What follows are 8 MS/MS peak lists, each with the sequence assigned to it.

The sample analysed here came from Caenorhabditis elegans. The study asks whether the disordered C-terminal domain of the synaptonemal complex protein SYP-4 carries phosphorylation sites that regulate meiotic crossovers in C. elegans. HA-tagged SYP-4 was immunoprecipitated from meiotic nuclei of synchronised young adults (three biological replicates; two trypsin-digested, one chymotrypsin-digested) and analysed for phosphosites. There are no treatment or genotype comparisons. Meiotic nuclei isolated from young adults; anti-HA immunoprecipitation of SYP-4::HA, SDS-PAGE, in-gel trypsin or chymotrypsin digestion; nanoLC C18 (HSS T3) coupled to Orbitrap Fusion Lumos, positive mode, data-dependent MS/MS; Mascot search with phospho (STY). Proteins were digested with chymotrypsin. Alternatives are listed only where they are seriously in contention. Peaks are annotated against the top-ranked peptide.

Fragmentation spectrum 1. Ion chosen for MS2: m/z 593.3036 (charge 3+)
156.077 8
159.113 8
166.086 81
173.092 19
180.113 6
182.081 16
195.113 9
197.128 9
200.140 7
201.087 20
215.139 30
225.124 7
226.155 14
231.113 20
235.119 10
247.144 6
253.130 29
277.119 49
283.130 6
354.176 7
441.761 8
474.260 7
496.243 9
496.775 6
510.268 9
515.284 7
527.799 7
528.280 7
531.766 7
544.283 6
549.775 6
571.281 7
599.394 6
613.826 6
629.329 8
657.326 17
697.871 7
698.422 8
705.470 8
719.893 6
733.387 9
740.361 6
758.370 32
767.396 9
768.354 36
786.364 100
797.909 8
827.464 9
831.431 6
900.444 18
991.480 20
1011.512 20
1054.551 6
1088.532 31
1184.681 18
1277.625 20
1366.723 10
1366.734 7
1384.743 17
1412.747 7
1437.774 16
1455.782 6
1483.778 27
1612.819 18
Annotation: 166.086 = y1 | 767.396 = y7 | 496.775 = y9++ | 528.280 = b4 | 657.326 = b5 | 786.364 = b6 | 1011.512 = b8 | 549.775 = b9++ | 613.826 = b10++ | 1412.747 = b12 | 1483.778 = b13 | 1612.819 = b14 | 277.119 = y2-H2O | 225.124 = b2-H2O | 510.268 = b4-H2O | 768.354 = b6-H2O | 697.871 = b12-H2O++ | 733.387 = b13-H2O++ | 797.909 = b14-H2O++ | 215.139 = a2 | 629.329 = a5 | 758.370 = a6 | 1384.743 = a12 | 1455.782 = a13 | 173.092 = internal-AE-CO | 201.087 = internal-AE | 226.155 = internal-PK
Best candidate: ELEREEPKSKSVAEF 0.99

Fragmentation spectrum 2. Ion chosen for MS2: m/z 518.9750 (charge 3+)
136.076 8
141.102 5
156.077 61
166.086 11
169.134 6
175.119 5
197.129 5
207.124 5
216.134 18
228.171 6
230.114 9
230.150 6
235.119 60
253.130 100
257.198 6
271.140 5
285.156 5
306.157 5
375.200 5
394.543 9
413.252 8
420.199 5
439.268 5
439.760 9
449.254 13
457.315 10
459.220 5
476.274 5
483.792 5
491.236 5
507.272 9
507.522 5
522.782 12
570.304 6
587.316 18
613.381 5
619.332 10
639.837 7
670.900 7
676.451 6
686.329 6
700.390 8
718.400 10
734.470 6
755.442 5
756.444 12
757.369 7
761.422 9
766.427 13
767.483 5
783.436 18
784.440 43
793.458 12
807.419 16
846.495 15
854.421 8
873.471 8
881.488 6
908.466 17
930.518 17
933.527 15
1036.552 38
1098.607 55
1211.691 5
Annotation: 166.086 = y1 | 793.458 = y7 | 930.518 = y8 | 1098.607 = y10 | 1211.691 = y11 | 216.134 = b2 | 457.315 = b4
Best candidate: SKKIPAHNAKVKSF 0.90

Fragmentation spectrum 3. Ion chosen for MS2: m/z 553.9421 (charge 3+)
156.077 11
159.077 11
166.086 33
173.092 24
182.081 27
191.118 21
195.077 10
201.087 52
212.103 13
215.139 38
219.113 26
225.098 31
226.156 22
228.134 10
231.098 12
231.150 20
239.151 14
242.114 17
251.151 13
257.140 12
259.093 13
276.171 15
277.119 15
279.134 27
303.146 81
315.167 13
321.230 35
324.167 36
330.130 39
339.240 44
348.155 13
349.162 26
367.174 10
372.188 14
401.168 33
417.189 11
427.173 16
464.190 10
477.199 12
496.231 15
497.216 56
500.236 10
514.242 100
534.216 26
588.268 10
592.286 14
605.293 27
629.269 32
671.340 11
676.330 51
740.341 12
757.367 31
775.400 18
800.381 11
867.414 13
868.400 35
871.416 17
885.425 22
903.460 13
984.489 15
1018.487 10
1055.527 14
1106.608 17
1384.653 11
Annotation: 166.086 = y1 | 303.146 = y2 | 417.189 = y3 | 514.242 = y4 | 629.269 = y5 | 757.367 = y6 | 885.425 = y7 | 984.489 = y8 | 1055.527 = y9 | 1384.653 = y12 | 276.171 = b2 | 605.293 = b5 | 676.330 = b6 | 775.400 = b7 | 903.460 = b8 | 496.231 = y4-H2O | 497.216 = y4-NH3 | 740.341 = y6-NH3 | 867.414 = y7-H2O | 868.400 = y7-NH3 | 588.268 = b5-NH3 | 173.092 = internal-AE-CO | 191.118 = internal-FA-CO | 201.087 = internal-AE | 212.103 = internal-PN | 219.113 = internal-FA | 228.134 = internal-VQ | 231.098 = internal-EE-CO | 259.093 = internal-EE | 330.130 = internal-AEE | 348.155 = internal-FAE | 349.162 = internal-PNH | 372.188 = internal-QKD | 401.168 = internal-AEEA | 464.190 = internal-DPNH | 477.199 = internal-FAEE
Best candidate: KFAEEAVQKDPNHF 0.99

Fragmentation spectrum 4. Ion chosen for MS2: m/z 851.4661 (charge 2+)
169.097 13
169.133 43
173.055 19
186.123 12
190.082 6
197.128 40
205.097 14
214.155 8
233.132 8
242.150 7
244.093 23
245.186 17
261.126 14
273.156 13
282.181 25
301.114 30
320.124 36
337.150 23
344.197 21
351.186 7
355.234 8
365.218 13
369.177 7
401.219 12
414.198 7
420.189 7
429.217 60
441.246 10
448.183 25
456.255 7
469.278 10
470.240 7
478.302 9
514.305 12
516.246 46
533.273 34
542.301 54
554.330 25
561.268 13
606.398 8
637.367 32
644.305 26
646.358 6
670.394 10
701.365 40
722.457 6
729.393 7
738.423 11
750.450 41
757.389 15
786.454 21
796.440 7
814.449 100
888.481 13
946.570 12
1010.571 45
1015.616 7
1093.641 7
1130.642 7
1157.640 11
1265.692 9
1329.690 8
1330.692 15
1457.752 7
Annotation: 245.186 = y2 | 888.481 = y8 | 273.156 = b3 | 441.246 = b5 | 554.330 = b6 | 701.365 = b7 | 814.449 = b8 | 456.255 = b9++ | 1010.571 = b10 | 1157.640 = b11 | 1329.690 = b13 | 1457.752 = b14 | 355.234 = y3-H2O | 637.367 = b7-CH4SO | 750.450 = b8-CH4SO | 796.440 = b8-H2O | 946.570 = b10-CH4SO | 1093.641 = b11-CH4SO | 1265.692 = b13-CH4SO | 786.454 = a8 | 282.181 = internal-PAL | 301.114 = internal-GDQ | 320.124 = internal-FGD | 344.197 = internal-PVF | 401.219 = internal-PVFG | 414.198 = internal-GDQL | 429.217 = internal-PALM[Oxidation] | 448.183 = internal-FGDQ | 516.246 = internal-PVFGD | 542.301 = internal-PALM[Oxidation]I | 644.305 = internal-PVFGDQ
Best candidate: SGKPALM[Oxidation]IPVFGDQLL 0.99

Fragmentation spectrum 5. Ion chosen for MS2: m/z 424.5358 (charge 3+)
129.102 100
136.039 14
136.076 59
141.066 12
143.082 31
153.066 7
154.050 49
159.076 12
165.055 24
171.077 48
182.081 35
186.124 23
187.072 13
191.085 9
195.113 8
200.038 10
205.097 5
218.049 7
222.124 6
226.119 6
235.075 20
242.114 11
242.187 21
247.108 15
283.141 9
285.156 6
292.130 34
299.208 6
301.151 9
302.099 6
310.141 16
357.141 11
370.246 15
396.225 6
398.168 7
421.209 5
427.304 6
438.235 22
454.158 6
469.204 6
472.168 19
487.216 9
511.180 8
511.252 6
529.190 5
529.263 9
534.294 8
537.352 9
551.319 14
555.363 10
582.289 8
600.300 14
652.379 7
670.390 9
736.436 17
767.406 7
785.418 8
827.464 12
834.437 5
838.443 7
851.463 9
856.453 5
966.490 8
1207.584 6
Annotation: 182.081 = y1 | 310.141 = y2 | 438.235 = y3 | 551.319 = y4 | 736.436 = y6 | 851.463 = y7 | 966.490 = y8 | 235.075 = b2 | 292.130 = y2-H2O | 421.209 = y3-NH3 | 534.294 = y4-NH3 | 834.437 = y7-NH3 | 171.077 = b2-CH4SO | 242.114 = b3-CH4SO | 357.141 = b4-CH4SO | 472.168 = b5-CH4SO | 529.190 = b6-CH4SO | 299.208 = internal-GKI | 301.151 = internal-DGK | 302.099 = internal-ADD | 370.246 = internal-IKQ | 427.304 = internal-GKIK | 136.076 = imm. Y
Best candidate: SM[Oxidation]ADDGKIKQY 0.99

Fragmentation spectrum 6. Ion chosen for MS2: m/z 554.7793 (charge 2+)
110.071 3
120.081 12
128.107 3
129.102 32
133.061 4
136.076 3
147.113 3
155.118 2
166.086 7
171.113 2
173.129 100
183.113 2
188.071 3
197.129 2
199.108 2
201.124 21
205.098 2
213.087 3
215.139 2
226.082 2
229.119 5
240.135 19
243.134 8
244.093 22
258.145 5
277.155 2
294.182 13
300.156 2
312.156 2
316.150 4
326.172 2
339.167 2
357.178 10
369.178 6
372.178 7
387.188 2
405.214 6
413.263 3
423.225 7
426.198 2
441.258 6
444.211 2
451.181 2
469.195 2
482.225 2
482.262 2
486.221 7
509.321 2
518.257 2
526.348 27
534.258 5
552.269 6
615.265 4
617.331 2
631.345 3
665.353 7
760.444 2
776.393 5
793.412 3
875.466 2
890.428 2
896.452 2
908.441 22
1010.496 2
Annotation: 166.086 = y1 | 294.182 = y2 | 423.225 = y3 | 552.269 = y4 | 665.353 = y5 | 793.412 = y6 | 908.441 = y7 | 201.124 = b2 | 316.150 = b3 | 444.211 = b4 | 277.155 = y2-NH3 | 405.214 = y3-H2O | 534.258 = y4-H2O | 776.393 = y6-NH3 | 890.428 = y7-H2O | 183.113 = b2-H2O | 426.198 = b4-H2O | 173.129 = a2 | 215.139 = internal-LE-CO | 229.119 = internal-ID | 240.135 = internal-EK-H2O | 243.134 = internal-LE | 244.093 = internal-DQ | 258.145 = internal-EK | 357.178 = internal-IDQ | 369.178 = internal-EEK-H2O | 372.178 = internal-LEE | 387.188 = internal-EEK | 486.221 = internal-DQLE | 120.081 = imm. F
Best candidate: SIDQLEEKF 0.99

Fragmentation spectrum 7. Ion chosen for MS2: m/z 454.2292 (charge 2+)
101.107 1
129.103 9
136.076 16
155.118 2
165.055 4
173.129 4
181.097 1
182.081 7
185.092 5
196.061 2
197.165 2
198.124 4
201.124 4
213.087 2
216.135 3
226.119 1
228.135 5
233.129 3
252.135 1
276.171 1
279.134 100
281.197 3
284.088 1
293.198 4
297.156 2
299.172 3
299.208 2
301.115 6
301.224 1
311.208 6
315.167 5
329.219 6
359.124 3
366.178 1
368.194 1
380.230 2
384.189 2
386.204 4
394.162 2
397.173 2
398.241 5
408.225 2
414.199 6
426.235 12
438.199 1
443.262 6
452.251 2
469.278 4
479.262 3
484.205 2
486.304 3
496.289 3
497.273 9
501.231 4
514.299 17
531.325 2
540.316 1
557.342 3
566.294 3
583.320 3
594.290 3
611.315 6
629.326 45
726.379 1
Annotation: 182.081 = y1 | 279.134 = y2 | 394.162 = y3 | 216.135 = b2 | 329.219 = b3 | 443.262 = b4 | 514.299 = b5 | 629.326 = b6 | 315.167 = b6++ | 726.379 = b7 | 198.124 = b2-H2O | 311.208 = b3-H2O | 426.235 = b4-NH3 | 496.289 = b5-H2O | 497.273 = b5-NH3 | 611.315 = b6-H2O | 101.107 = a1 | 301.224 = a3 | 486.304 = a5 | 173.129 = internal-SL-CO | 185.092 = internal-DP-CO | 201.124 = internal-SL | 213.087 = internal-DP | 228.135 = internal-LN | 299.172 = internal-LNA | 301.115 = internal-NAD | 386.204 = internal-SLNA | 414.199 = internal-LNAD | 136.076 = imm. Y
Best candidate: KSLNADPY 0.99

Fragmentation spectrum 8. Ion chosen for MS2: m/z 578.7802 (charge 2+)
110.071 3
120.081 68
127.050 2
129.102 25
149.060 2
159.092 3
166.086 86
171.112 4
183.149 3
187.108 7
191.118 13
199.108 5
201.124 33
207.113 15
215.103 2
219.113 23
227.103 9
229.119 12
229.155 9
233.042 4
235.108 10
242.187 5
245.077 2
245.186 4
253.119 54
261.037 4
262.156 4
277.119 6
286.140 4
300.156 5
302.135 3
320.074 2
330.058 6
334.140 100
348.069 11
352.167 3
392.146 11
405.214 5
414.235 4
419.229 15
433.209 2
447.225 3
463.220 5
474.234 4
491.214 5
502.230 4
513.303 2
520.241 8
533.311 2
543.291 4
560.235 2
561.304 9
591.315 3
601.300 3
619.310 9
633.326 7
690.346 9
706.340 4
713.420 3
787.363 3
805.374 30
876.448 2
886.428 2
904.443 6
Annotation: 166.086 = y1 | 253.119 = y2 | 286.140 = b3 | 414.235 = b4 | 561.304 = b5 | 690.346 = b6 | 805.374 = b7 | 904.443 = b8 | 235.108 = y2-H2O | 543.291 = b5-H2O | 787.363 = b7-H2O | 886.428 = b8-H2O | 533.311 = a5 | 876.448 = a8 | 187.108 = internal-VS | 201.124 = internal-DI-CO | 215.103 = internal-DV | 229.119 = internal-DI | 242.187 = internal-IK | 245.077 = internal-ED | 277.119 = internal-FE | 302.135 = internal-DVS | 392.146 = internal-FED | 405.214 = internal-KFE | 491.214 = internal-FEDV | 520.241 = internal-KFED | 120.081 = imm. F
Best candidate: GDIKFEDVSF 0.99